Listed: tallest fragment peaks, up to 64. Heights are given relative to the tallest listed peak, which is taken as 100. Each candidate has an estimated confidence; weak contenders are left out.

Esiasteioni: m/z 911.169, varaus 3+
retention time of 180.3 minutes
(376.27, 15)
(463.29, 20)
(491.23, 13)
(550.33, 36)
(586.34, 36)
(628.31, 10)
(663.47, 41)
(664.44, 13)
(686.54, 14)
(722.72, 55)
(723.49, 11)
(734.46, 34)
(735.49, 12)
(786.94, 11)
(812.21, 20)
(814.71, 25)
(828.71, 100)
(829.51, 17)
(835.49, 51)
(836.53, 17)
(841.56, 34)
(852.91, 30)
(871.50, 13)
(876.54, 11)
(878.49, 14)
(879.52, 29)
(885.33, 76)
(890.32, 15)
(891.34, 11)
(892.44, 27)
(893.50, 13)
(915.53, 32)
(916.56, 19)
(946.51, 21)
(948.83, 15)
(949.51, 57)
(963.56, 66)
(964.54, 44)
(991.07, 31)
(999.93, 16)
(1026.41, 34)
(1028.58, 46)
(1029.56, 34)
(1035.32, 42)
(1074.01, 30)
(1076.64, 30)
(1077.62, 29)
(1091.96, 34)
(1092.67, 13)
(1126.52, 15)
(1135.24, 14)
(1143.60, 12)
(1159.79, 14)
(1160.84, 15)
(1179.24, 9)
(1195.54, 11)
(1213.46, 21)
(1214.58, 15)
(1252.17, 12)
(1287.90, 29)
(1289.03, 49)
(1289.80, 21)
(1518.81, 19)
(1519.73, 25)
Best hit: (tmt)-ALGDLTDLPTYEHIQTALSSK(tmt) - very strong
Calculated monoisotopic mass: 2730.4846 Da
Matched intensity: 56%
Backbone bonds with an ion: 13 of 20
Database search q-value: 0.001
Organism: Homo sapiens
Observed mass: 2730.485 Da
Order taken from the database: A1-L2, G3-D4, L5-D7, P9-E12
Peak annotations:
y1	376.27
y2	463.29
y3	550.33
b4	586.34
y4	663.47
y4+i	664.44
b11-H2O(2+)	686.54
y5	734.46
y5+i	735.49
b13(2+)	828.71
y6	835.49
y6+i	836.53
y13(2+)	852.91
b14(2+)	885.33
b7	915.53
b7+i	916.56
y7-NH3	946.51
y7	963.56
y7+i	964.54
b16(2+)	999.93
b8	1028.58
b8+i	1029.56
b17(2+)	1035.32
y17(2+)	1074.01
y8	1076.64
b18(2+)	1091.96
b19(2+)	1135.24
y19(2+)	1159.79
b12	1518.81

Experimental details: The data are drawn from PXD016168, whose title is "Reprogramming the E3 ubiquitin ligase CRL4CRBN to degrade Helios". Sample organism: Homo sapiens. Recorded for this sample: run type: fraction series; strain: Jurkat; material: cells; health: T-cell acute lymphoblastic leukemia cell line; time: 4 hours; tmt channels: vehicle (DMSO) x3, ALV1 1 µM, ALV2 1 µM; fraction: 2. Digestion: trypsin. Spectra were acquired by CID fragmentation; the instrument was Orbitrap Fusion Lumos. Fragment m/z values are accurate only to about 0.5.